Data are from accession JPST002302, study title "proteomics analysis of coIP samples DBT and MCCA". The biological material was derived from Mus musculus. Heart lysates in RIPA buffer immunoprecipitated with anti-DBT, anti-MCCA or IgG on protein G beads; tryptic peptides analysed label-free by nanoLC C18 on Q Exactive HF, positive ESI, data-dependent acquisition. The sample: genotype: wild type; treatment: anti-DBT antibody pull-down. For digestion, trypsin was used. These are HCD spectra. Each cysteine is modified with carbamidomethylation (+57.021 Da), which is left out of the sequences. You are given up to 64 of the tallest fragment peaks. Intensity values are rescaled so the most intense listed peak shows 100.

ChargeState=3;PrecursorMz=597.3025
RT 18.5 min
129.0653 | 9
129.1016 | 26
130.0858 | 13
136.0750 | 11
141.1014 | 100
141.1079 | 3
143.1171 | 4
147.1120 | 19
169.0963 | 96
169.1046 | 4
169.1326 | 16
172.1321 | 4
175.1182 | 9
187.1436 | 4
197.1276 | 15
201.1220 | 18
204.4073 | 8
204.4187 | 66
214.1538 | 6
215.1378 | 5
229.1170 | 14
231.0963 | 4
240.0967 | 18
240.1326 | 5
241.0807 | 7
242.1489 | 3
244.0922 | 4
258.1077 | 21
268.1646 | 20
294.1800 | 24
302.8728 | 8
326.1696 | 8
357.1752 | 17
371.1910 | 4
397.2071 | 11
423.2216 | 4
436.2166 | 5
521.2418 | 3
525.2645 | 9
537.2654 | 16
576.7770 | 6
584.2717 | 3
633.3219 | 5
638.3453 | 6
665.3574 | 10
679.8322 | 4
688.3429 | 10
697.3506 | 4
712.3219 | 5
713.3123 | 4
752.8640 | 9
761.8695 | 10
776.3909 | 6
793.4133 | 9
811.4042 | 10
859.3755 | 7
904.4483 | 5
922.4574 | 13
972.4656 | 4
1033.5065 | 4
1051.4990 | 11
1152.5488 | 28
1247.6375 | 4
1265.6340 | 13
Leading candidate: (+26.02)-AAVEQLTEEQKNEFK
Assignment confidence: good
Modifications: an acetaldehyde adduct on the N-terminus | Calculated monoisotopic mass: 1788.8894 Da | Explained intensity: 75% | Protein match: Troponin C, slow skeletal and cardiac muscles (Tnnc1, P19123) | Organism: Mus musculus | Observed mass: 1788.886 Da | Order not fixed by the main ion series: A1-A2
Annotated peaks: 129.1016 (y1-H2O); 130.0858 (y1-NH3); 141.1014 (a2); 147.1120 (y1); 169.0963 (b2); 187.1436 (internal LT-CO); 197.1276 (internal LT-H2O); 201.1220 (internal VE-CO); 214.1538 (internal QL-CO); 215.1378 (internal LT); 229.1170 (internal VE); 231.0963 (internal TE); 240.0967 (internal EQ-H2O); 242.1489 (internal QL); 244.0922 (internal NE); 258.1077 (internal EQ); 268.1646 (b3); 294.1800 (y2); 357.1752 (internal VEQ); 371.1910 (internal EQL); 397.2071 (b4); 423.2216 (y3); 525.2645 (b5); 537.2654 (y4); 576.7770 (y9^2); 633.3219 (y10^2); 638.3453 (b6); 665.3574 (y5); 688.3429 (y11-H2O^2); 697.3506 (y11^2); 752.8640 (y12-H2O^2); 761.8695 (y12^2); 776.3909 (y6-NH3); 793.4133 (y6); 811.4042 (y13^2); 904.4483 (y7-H2O); 922.4574 (y7); 1051.4990 (y8); 1152.5488 (y9); 1265.6340 (y10)